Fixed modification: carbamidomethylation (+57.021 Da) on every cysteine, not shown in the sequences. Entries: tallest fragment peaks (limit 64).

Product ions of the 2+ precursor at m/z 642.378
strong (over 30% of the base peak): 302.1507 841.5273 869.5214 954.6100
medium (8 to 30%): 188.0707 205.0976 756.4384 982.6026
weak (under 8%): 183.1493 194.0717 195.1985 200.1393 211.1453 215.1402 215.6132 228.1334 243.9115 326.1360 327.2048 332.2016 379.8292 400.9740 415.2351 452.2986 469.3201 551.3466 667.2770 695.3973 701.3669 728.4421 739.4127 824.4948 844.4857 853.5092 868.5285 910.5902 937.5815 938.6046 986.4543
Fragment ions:
- 205.10: y1
- 302.15: y2
- 415.24: y3
- 756.44: b8
- 869.52: b9
- 982.60: b10
- 739.41: b8-NH3
- 728.44: a8
- 841.53: a9
- 954.61: a10
- 183.15: internal-LP-CO
- 211.15: internal-LP
Likeliest peptide: RALGVTTGILPW (moderate, 75%)

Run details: Experimental condition: organism: Escherichia coli prey with Bdellovibrio bacteriovorus predator; strain: B. bacteriovorus HD100 Δbd0875 on E. coli S17-1; material: empty bdelloplasts enriched by Percoll gradient; genotype: predator deletion of bd0875 (MIDAS adhesin). Enzyme used for proteolysis: trypsin. Recorded with HCD fragmentation (instrument: Q Exactive).